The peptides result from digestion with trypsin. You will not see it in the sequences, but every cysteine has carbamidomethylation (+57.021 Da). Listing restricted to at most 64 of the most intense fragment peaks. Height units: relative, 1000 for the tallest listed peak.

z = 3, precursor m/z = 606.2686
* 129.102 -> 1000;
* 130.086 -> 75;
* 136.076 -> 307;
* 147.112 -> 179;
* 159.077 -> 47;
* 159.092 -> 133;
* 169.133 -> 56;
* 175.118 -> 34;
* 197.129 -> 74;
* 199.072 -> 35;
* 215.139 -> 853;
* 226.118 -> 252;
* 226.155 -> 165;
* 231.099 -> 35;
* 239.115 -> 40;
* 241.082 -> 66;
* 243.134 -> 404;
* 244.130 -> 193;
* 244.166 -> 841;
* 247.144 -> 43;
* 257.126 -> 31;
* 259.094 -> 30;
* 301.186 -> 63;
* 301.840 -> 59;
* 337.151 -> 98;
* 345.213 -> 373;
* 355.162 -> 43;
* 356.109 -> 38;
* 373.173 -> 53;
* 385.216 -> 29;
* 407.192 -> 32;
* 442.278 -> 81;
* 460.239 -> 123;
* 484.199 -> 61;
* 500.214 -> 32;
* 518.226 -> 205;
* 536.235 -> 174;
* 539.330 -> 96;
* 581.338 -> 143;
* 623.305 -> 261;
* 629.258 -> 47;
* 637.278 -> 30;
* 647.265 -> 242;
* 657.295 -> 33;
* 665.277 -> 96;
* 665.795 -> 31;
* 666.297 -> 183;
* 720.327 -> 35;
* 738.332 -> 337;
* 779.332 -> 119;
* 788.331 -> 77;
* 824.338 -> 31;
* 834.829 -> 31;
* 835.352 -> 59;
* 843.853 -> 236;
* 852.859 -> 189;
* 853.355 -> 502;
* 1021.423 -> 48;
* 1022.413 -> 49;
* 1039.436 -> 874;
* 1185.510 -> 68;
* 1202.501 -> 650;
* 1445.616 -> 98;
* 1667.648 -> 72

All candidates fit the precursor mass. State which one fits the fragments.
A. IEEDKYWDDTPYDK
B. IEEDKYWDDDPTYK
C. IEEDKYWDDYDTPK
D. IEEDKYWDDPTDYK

The answer is IEEDKYWDDYDTPK, option C.

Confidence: confident
Peak labels: y1-H2O at 129.102; y1-NH3 at 130.086; imm. Y at 136.076; y1 at 147.112; imm. W at 159.092; a2 at 215.139; y2-H2O at 226.155; EE-CO internal at 231.099; EE-H2O internal at 241.082; b2 at 243.134; DK internal at 244.130; y2 at 244.166; EE internal at 259.094; y3 at 345.213; EDK-H2O internal at 355.162; EDK internal at 373.173; DKY internal at 407.192; y4 at 460.239; EDKY internal at 536.235; y5 at 623.305; y10-NH3 2+ at 657.295; y10 2+ at 665.795; y6-H2O at 720.327; y6 at 738.332; y7-H2O at 835.352; y13-NH3 2+ at 843.853; y7 at 853.355; y8-H2O at 1021.423; y8-NH3 at 1022.413; y8 at 1039.436; y9 at 1202.501; y11 at 1445.616